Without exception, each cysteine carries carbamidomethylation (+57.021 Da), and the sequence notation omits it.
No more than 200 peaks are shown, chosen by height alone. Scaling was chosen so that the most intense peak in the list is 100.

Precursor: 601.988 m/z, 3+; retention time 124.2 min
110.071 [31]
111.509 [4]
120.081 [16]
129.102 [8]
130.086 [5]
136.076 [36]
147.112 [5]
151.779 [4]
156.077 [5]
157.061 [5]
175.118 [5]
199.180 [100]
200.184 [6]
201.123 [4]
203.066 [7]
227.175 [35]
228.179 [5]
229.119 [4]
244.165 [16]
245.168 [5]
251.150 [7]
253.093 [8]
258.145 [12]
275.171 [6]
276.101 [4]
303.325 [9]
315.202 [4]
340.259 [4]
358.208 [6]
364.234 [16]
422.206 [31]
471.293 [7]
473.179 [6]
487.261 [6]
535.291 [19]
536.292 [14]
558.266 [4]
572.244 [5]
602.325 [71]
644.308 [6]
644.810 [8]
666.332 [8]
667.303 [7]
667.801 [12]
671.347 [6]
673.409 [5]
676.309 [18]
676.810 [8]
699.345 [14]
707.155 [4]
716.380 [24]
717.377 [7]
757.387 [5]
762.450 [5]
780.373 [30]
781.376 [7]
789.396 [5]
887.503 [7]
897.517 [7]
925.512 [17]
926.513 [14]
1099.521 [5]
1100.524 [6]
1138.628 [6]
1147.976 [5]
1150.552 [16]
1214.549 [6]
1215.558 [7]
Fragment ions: immonium H (110.07) | y1-18 (129.10) | y1-17 (130.09) | immonium Y (136.08) | y1 (147.11) | a2 (199.18) | a2 M+1 (200.18) | b2 (227.18) | b2 M+1 (228.18) | internal-IH (251.15) | internal-HN[+0.9840] (253.09) | y2-17 (258.15) | y2 (275.17) | internal-M[+15.9949]Q (276.10) | b3 (340.26) | y3-64 (358.21) | internal-LIH (364.23) | y3 (422.21) | y4-64 (471.29) | internal-HN[+0.9840]GY (473.18) | y4 (535.29) | y4 M+1 (536.29) | y11-64^2+ (644.31) | y11-64^2+ M+1 (644.81) | y5 (666.33) | y11-17^2+ (667.80) | y11^2+ (676.31) | y11^2+ M+1 (676.81) | y6-64 (716.38) | y6-64 M+1 (717.38) | b7 (762.45) | y6 (780.37) | y6 M+1 (781.38) | y13^2+ (789.40) | a8 (897.52) | b8 (925.51) | b8 M+1 (926.51) | y9 (1099.52) | y9 M+1 (1100.52) | b10 (1138.63) | y10-64 (1150.55) | y10 (1214.55) | y10 M+1 (1215.56)
Plausible peptides:
* IILIHN[+0.9840]GYVNMIM[+15.9949]QK: confident, 98%
PTMs: deamidation on N6 and oxidation on M13
Chemical formula: C81H134N20O22S2
Intensity explained: 72%
Backbone bonds with an ion: 13 of 14
Precursor neutral mass: 1802.942 Da
Residues whose order the peaks leave open: none

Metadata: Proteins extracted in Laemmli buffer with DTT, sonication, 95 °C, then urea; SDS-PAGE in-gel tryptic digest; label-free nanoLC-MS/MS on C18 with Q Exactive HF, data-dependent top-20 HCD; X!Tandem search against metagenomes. Experimental condition: organism: microbial mat metagenome (Epsilon- and Gammaproteobacteria); material: filamentous microbial biofilm; setting: shallow-water marine gas vent, about 3 m depth; extract: total protein, Laemmli buffer and urea, in-gel trypsin digest; method: label-free nanoLC-MS/MS, C18, Q Exactive HF, data-dependent acquisition. Cleaved with trypsin.